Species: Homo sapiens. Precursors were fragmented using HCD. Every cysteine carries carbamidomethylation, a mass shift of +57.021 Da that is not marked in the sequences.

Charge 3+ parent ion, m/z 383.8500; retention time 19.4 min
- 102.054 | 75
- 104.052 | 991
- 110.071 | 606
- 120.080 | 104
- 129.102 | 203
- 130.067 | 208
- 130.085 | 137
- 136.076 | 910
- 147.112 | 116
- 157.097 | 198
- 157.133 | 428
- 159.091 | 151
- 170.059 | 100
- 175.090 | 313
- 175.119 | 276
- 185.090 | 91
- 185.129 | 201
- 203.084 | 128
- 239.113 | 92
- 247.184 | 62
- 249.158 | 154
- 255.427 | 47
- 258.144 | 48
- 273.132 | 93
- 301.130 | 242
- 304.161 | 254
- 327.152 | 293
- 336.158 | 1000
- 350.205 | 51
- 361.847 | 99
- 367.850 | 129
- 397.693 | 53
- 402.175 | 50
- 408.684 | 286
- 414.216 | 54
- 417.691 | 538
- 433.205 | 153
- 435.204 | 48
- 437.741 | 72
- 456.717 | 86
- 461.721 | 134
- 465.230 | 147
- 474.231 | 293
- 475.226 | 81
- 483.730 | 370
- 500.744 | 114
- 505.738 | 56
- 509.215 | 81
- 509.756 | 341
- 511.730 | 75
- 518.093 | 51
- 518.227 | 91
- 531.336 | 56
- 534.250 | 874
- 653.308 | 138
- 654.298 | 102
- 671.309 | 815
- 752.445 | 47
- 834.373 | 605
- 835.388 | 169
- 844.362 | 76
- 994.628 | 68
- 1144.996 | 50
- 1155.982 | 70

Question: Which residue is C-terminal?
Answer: It is arginine (R).

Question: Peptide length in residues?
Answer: Length: 9 residues.

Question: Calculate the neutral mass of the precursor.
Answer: (m/z − 1.00728) × 3 = 1148.528 Da.

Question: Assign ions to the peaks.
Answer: y1+ (175.12), y2+ (304.16), y3+ (433.21), y4+ (534.25), y5+ (671.31), y5++ (336.16), y6+ (834.37), y6++ (417.69), y7++ (474.23), b2+ (203.08), y5-H2O++ (327.15), y6-H2O++ (408.68), y7-H2O++ (465.23), y8-H2O++ (500.74), a2+ (175.09), internal AL-CO (157.13), internal AL (185.13), internal HT (239.11), internal YH-CO (273.13), internal YH (301.13), internal YHT (402.18), internal LYH (414.22), immonium E (102.05), immonium M (104.05), immonium H (110.07), immonium Y (136.08)

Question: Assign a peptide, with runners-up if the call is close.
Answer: MALYHTEER
How sure: almost certain
Could also be: none

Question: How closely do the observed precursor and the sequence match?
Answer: Against the calculated m/z of 383.8501, the error is -0.2 ppm.